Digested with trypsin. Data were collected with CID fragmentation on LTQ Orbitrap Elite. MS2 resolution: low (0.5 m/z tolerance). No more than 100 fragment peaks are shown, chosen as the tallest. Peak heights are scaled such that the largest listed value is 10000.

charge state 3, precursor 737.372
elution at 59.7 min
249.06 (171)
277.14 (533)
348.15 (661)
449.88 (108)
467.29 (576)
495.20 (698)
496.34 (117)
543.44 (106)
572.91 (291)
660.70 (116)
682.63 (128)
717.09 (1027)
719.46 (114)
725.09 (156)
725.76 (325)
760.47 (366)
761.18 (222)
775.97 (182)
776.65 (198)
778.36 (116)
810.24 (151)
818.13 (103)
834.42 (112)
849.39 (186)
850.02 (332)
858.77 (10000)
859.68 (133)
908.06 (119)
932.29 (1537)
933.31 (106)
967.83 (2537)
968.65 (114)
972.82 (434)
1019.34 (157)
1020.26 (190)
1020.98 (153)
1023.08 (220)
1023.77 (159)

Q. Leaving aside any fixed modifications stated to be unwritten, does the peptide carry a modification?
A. No reportable modification.

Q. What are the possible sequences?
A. FEAFPVSPPEHIAAAHIETF (99%)

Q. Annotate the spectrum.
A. 858.77: y(16)++, 967.83: y(18)++, 932.29: y(17)++, 717.09: y(13)++, 495.20: b(4)+, 348.15: b(3)+, 467.29: a(4)+, 277.14: b(2)+, 572.91: y(16)+++, 496.34: b(4)+ isotope

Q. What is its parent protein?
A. Vitellogenin (vtg1, Q92093), residues 894 to 913; it is shared, with other genes numbering 42.

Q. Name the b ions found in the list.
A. b2, b3 and b4.

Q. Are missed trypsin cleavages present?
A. No, none.